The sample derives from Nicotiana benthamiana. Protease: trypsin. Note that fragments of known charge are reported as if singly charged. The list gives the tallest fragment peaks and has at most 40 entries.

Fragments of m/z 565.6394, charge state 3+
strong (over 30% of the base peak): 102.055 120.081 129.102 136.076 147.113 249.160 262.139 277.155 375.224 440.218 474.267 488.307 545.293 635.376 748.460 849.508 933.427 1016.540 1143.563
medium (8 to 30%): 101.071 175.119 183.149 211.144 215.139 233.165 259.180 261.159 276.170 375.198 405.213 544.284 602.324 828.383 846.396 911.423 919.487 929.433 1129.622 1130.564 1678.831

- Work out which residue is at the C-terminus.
  That is lysine (K).

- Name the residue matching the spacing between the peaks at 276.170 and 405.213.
  The two peaks differ by 129.043; this matches glutamate (E), residue mass 129.043.

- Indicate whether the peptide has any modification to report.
  No.

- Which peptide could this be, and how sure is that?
  FKEPENTTLFILDK
How sure: secure

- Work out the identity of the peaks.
  147.113 [y1], 262.139 [y2], 375.224 [y3], 488.307 [y4], 635.376 [y5], 748.460 [y6], 849.508 [y7], 276.170 [b2], 405.213 [b3], 846.396 [b7], 129.102 [y1-H2O], 828.383 [b7-H2O], 929.433 [b8-H2O], 215.139 [int TL], 233.165 [int LF-CO], 261.159 [int LF], 102.055 [immonium E], 120.081 [immonium F]

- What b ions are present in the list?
  b2, b3 and b7.